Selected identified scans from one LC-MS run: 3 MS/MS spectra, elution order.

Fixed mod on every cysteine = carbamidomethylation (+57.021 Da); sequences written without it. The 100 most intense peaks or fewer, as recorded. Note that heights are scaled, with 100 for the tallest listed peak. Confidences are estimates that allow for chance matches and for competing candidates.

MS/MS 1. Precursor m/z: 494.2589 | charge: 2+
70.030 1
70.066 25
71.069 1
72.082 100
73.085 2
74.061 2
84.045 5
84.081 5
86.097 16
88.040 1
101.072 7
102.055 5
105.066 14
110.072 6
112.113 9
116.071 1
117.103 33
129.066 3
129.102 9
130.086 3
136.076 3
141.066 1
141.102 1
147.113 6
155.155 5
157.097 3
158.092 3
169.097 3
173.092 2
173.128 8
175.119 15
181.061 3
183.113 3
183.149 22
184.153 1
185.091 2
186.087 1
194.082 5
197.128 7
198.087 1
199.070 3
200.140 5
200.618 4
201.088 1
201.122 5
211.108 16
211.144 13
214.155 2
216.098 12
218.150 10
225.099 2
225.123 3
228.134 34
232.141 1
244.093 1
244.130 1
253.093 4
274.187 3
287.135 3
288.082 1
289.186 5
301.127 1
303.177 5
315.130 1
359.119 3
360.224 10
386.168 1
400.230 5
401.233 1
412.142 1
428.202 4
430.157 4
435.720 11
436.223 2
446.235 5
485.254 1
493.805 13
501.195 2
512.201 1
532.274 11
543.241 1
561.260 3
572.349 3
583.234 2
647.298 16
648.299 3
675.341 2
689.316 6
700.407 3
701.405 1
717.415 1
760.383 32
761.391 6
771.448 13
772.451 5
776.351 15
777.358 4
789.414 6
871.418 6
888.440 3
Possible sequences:
  VQLDGDAAAK (confidence 99%)
Chemical formula: C41H70N12O16
What each peak is: 72.082 (imm(V)), 73.085 (imm(V) iso1), 84.045 (imm(Q-NH3)), 84.081 (imm(K-NH3)), 86.097 (imm(L/I)), 88.040 (imm(D)), 101.072 (imm(Q)), 129.102 (y1-H2O), 130.086 (y1-NH3), 147.113 (y1), 200.140 (a2), 201.122 (y2-NH3), 211.108 (b2-NH3), 218.150 (y2), 228.134 (b2), 244.093 (int. GDA), 288.082 (int. DGD), 289.186 (y3), 315.130 (int. GDAA), 359.119 (int. DGDA), 360.224 (y4), 435.720 (y9-H2O++), 436.223 (y9-H2O++ iso1), 485.254 (precursor-H2O++), 532.274 (y6), 647.298 (y7), 648.299 (y7 iso1), 760.383 (y8), 761.391 (y8 iso1), 871.418 (y9-NH3), 888.440 (y9)

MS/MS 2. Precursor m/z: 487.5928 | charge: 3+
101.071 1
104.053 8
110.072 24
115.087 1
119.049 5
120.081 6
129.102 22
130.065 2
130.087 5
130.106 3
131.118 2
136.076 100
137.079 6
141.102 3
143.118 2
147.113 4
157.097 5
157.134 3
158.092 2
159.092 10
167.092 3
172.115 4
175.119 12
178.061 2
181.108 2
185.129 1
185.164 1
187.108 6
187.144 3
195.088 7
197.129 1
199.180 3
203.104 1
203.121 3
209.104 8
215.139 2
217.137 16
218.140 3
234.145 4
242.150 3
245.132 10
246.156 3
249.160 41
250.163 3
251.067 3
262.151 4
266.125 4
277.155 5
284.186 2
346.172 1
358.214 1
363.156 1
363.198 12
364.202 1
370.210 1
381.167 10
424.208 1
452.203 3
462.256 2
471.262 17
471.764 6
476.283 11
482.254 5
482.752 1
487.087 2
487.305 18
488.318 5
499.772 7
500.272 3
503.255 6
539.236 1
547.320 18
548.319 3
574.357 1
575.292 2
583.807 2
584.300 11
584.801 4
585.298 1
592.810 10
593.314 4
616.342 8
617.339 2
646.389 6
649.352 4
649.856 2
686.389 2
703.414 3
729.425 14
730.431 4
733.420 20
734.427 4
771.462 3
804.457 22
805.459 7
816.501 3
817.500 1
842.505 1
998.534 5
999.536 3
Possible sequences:
  YLWGHASVALTSR (confidence 99%)
Chemical formula: C67H101N19O18
What each peak is: 110.072 (imm(H)), 136.076 (imm(Y)), 137.079 (imm(Y) iso1), 157.134 (int. AL-CO), 158.092 (y1-NH3), 159.092 (imm(W)), 167.092 (int. GH-CO), 175.119 (y1), 181.108 (int. HA-CO), 185.129 (int. AL), 187.108 (int. SV), 187.144 (int. LT-CO), 195.088 (int. GH), 197.129 (int. LT-H2O), 209.104 (int. HA), 215.139 (int. LT), 249.160 (a2), 250.163 (a2 iso1), 262.151 (y2), 266.125 (int. GHA), 277.155 (b2), 346.172 (y3-NH3), 363.198 (y3), 364.202 (y3 iso1), 381.167 (int. WGH), 452.203 (int. WGHA), 462.256 (y9-H2O++), 471.262 (y9++), 471.764 (y9++ iso1), 476.283 (y4), 499.772 (y10++), 500.272 (y10++ iso1), 547.320 (y5), 548.319 (y5 iso1), 583.807 (y11-H2O++), 584.300 (y11-NH3++), 584.801 (y11-NH3++ iso1), 585.298 (y11-NH3++ iso2), 592.810 (y11++), 593.314 (y11++ iso1), 646.389 (y6), 649.352 (y12++), 649.856 (y12++ iso1), 733.420 (y7), 734.427 (y7 iso1), 804.457 (y8), 805.459 (y8 iso1), 998.534 (y10), 999.536 (y10 iso1)

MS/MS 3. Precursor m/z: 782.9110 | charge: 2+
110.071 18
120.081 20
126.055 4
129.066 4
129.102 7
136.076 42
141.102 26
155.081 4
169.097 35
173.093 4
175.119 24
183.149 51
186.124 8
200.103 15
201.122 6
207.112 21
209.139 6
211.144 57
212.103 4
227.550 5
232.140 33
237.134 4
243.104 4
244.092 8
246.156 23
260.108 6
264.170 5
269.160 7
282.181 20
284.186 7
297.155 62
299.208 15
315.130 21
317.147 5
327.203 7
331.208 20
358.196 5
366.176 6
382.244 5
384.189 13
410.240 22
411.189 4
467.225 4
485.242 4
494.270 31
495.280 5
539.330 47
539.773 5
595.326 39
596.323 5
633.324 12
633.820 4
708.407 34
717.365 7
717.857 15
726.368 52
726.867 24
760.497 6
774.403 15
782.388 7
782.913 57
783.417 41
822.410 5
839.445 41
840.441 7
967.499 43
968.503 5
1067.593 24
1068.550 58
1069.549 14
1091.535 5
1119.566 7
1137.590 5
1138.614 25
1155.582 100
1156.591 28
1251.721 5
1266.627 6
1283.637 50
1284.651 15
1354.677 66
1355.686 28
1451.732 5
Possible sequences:
  LPAQSTQMLTYVGR (confidence 99%)
Chemical formula: C68H113N19O21S
What each peak is: 136.076 (imm(Y)), 141.102 (int. PA-CO), 169.097 (int. PA), 175.119 (y1), 183.149 (a2), 200.103 (int. AQ), 211.144 (b2), 232.140 (y2), 260.108 (int. QM), 264.170 (b3-H2O), 282.181 (b3), 297.155 (int. PAQ), 317.147 (int. QST), 331.208 (y3), 382.244 (a4), 384.189 (int. PAQS), 410.240 (b4), 494.270 (y4), 595.326 (y5), 633.324 (y11-H2O++), 633.820 (y11-H2O++ iso1), 708.407 (y6), 717.365 (y13-H2O++), 717.857 (y13-NH3++), 726.368 (b7), 774.403 (precursor-NH3++), 782.913 (precursor++), 783.417 (precursor++ iso1), 822.410 (y7-NH3), 839.445 (y7), 840.441 (y7 iso1), 967.499 (y8), 968.503 (y8 iso1), 1068.550 (y9), 1069.549 (y9 iso1), 1155.582 (y10), 1156.591 (y10 iso1), 1266.627 (y11-NH3), 1283.637 (y11), 1284.651 (y11 iso1), 1354.677 (y12), 1355.686 (y12 iso1), 1451.732 (y13)

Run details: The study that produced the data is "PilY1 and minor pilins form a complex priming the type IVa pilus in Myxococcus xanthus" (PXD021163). Organism(s): Myxococcus xanthus DK 1622. Experimental condition: strain: DK1622 derivative. The protein sample was treated with trypsin for digestion. Run on Q Exactive.